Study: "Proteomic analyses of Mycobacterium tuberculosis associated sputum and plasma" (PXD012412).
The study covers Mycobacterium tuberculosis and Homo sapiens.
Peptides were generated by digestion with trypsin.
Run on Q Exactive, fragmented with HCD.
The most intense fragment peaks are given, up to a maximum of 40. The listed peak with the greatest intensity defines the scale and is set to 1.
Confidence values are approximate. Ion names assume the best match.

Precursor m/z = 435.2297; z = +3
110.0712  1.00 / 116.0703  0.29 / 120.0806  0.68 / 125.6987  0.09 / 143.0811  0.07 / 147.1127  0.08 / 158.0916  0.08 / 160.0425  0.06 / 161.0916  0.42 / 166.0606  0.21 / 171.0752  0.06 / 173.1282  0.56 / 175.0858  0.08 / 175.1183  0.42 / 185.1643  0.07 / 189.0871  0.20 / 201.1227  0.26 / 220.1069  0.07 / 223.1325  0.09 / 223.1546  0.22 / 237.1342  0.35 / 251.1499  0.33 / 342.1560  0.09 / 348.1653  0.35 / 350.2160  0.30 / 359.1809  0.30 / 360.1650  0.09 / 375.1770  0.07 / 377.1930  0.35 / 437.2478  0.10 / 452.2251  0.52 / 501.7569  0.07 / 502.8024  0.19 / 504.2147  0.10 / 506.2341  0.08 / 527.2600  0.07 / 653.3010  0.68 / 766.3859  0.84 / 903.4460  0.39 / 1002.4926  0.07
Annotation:
- y1 +R, 175.1183
- y2 +W(ox), 377.1930
- y3 +E, 506.2341
- y4 +F, 653.3010
- y5 +L, 766.3859
- y6 +H, 903.4460
- y6++, 452.2251
- y7++ +V, 501.7569
- b2 +TS, 189.0871
- y1-NH3, 158.0916
- y2-H2O, 359.1809
- y2-NH3, 360.1650
- b2-H2O, 171.0752
- a2, 161.0916
- int(SI-CO), 173.1282
- int(SI), 201.1227
- int(HL-CO), 223.1546
- int(VH), 237.1342
- int(HL), 251.1499
- int(IVH), 350.2160
- int(SIVH), 437.2478
- int(HLFE), 527.2600
- immonium H, 110.0712
- immonium F, 120.0806
Ranked matches: {"TSIVHLFEW(ox)R": "90%"}
Calculated monoisotopic mass: 1302.6721 Da
Mass error: -3.7 ppm
Share of listed intensity explained: 81%
Bonds covered: 8 of 9
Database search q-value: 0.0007
Order not shown by the fragments: T1-S2